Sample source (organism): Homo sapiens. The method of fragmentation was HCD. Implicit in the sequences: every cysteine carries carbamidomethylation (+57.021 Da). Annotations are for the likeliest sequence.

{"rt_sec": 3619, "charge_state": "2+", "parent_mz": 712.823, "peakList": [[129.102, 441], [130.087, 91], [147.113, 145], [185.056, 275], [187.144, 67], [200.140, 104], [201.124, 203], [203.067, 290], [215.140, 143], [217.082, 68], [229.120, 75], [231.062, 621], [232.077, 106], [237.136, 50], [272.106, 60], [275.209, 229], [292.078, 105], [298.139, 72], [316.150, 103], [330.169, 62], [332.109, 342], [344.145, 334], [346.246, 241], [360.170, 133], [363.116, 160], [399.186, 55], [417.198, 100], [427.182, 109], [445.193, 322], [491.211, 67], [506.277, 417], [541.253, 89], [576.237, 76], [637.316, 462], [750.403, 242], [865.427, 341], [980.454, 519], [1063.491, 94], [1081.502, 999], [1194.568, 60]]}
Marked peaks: 147.113 y1+; 275.209 y2+; 346.246 y3+; 506.277 y4+; 637.316 y5+; 750.403 y6+; 865.427 y7+; 980.454 y8+; 1081.502 y9+; 541.253 y9++; 231.062 b2+; 344.145 b3+; 445.193 b4+; 129.102 y1-H2O+; 130.087 y1-NH3+; 1063.491 y9-H2O+; 427.182 b4-H2O+; 203.067 a2+; 316.150 a3+; 417.198 a4+; 187.144 internal-IT-CO; 200.140 internal-AK; 201.124 internal-DI-CO; 215.140 internal-IT; 217.082 internal-TD; 229.120 internal-DI; 232.077 internal-CA; 292.078 internal-MC; 330.169 internal-DIT; 332.109 internal-TDD; 360.170 internal-CAK; 363.116 internal-MCA; 491.211 internal-MCAK
Peptide candidates:
  DDITDDIMCAKK - very high, 99%
Modifications: only the fixed ones | Formula: C57H97N15O23S2 | Calculated mass: 1423.6323 Da | Bonds covered: 10 of 11 | Protein: Alpha-lactalbumin (LALBA, P00709) | Residues: 102-113 | Protein's organism: Homo sapiens | Order not shown by the fragments: none